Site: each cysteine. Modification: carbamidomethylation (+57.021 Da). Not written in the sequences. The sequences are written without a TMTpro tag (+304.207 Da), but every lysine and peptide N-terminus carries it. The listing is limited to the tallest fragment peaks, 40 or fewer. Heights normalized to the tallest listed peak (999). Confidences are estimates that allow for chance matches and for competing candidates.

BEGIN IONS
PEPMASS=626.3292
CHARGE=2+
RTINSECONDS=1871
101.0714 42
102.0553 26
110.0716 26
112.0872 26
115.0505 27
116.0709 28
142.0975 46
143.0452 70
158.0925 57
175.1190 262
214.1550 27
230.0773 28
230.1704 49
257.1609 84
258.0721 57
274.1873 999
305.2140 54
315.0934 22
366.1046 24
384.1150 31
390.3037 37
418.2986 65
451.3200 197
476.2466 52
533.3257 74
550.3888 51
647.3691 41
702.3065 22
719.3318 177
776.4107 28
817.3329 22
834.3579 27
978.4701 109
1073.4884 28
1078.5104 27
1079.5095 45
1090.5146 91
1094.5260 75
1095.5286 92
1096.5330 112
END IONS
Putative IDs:
* IDNESDVR - 0.99
PTMs: only the fixed ones
Molecular formula: C45[13C]7H87N13[15N]2O20
Theoretical neutral mass: 1250.6427 Da
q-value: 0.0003
Protein: Disks large-associated protein 5 (DLGAP5, Q15398)
Protein positions: 166-173
Observed mass: 1250.644 Da
Residues whose order the peaks leave open: S5-D6
Matched peaks:
| m/z | ion |
|---|---|
| 102.0553 | E immonium |
| 112.0872 | R-NH3 immonium |
| 158.0925 | y1-NH3 |
| 175.1190 | y1 |
| 230.0773 | internal-DN |
| 257.1609 | y2-NH3 |
| 274.1873 | y2 |
| 305.2140 | tag ion |
| 390.3037 | a1 |
| 418.2986 | b1 |
| 476.2466 | y4 |
| 533.3257 | b2 |
| 647.3691 | b3 |
| 702.3065 | y6-NH3 |
| 719.3318 | y6 |
| 776.4107 | b4 |
| 817.3329 | y7-NH3 |
| 834.3579 | y7 |
| 978.4701 | b6 |

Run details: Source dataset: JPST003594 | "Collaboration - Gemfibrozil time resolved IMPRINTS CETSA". The sample originates from Homo sapiens. Sample details: strain: PC3; fraction: 18. Digestion protease: trypsin. Measured on Q Exactive (HCD).